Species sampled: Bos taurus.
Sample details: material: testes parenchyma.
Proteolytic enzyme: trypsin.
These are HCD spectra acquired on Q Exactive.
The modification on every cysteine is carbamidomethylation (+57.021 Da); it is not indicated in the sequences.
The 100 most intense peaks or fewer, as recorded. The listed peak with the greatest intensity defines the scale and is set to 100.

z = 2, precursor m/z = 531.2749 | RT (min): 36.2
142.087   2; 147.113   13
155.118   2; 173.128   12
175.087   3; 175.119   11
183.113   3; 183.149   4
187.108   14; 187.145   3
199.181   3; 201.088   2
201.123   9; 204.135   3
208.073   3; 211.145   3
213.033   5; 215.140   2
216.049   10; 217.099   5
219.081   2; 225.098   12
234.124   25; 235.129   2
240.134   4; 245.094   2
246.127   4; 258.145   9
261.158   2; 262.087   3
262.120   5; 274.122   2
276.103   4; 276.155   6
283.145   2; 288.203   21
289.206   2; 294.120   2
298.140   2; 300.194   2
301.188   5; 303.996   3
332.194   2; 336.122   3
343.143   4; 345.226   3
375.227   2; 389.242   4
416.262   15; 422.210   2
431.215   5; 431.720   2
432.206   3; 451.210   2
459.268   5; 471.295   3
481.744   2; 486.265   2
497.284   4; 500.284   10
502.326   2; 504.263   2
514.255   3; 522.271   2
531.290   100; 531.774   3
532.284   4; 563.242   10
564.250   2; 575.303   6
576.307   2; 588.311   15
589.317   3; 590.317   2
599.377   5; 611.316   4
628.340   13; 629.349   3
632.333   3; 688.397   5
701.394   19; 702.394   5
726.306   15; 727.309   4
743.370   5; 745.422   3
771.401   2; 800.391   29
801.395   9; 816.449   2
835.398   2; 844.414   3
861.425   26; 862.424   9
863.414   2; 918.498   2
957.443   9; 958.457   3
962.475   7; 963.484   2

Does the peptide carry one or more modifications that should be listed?
No reportable modification.

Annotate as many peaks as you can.
mz,ion
175.119,y1 +R
288.203,y2 +L
345.226,y3 +G
459.268,y4 +N
588.311,y5 +E
701.394,y6 +L
861.425,y7 +C
431.215,y7(2+)
962.475,y8 +T
481.744,y8(2+)
201.123,b2 +VT
422.210,y7-H2O(2+)
183.113,b2-H2O
343.143,b3-H2O
173.128,a2
522.271,p-H2O(2+)
289.206,y2 M+1
431.720,y7(2+) M+1
589.317,y5 M+1
590.317,y5 M+2
702.394,y6 M+1
862.424,y7 M+1
963.484,y8 M+1

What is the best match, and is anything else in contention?
* VTCLENGLR - 99%

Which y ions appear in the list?
y1, y2, y3, y4, y5, y6, y7 and y8.

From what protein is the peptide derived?
Mitochondrial-processing peptidase subunit beta (PMPCB, Q3SZ71), residues 61 to 69.

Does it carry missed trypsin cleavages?
No missed cleavages.